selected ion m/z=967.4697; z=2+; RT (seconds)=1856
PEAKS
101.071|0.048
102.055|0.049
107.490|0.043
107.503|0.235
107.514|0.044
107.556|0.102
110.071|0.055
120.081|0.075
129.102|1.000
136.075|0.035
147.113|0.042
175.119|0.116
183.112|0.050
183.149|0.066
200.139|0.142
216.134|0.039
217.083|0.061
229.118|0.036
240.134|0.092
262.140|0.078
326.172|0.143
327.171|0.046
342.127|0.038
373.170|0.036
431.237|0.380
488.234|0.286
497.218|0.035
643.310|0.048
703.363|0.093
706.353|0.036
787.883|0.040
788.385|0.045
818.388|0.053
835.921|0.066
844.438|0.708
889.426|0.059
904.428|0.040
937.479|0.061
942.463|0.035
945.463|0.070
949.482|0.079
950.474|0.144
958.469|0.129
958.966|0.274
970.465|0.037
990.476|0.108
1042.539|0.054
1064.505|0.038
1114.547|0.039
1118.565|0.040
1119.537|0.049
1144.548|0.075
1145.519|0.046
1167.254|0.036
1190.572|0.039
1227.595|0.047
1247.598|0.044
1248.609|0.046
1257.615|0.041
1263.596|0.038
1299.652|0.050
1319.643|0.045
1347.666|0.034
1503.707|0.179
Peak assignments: {"175.119": "y1+", "431.237": "y4+", "904.428": "y8+", "844.438": "y14++", "497.218": "b4+", "1144.548": "b9+", "1503.707": "b12+", "787.883": "b13++", "1319.643": "y11-NH3+", "835.921": "y14-NH3++", "958.469": "precursor-H2O++", "958.966": "precursor-NH3++", "101.071": "immonium Q", "110.071": "immonium H", "120.081": "immonium F", "136.075": "immonium Y", "788.385": "b13++ iso1"}
First choice: MDLHTYLRNFPDAQGR [99%]
PTMs: none
Monoisotopic mass: 1932.9265 Da
Cleavages seen: 7 of 15

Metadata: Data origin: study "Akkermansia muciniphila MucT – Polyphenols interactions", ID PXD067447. The biological material was derived from Akkermansia muciniphila ATCC BAA-835. Sample conditions: strain: MucT (ATCC BAA-835); material: cells; medium: basal medium; treatment: vehicle control; time: 12 h. Enzyme used for proteolysis: trypsin. The measurements used Orbitrap Exploris 480 as the mass spectrometer and HCD for fragmentation.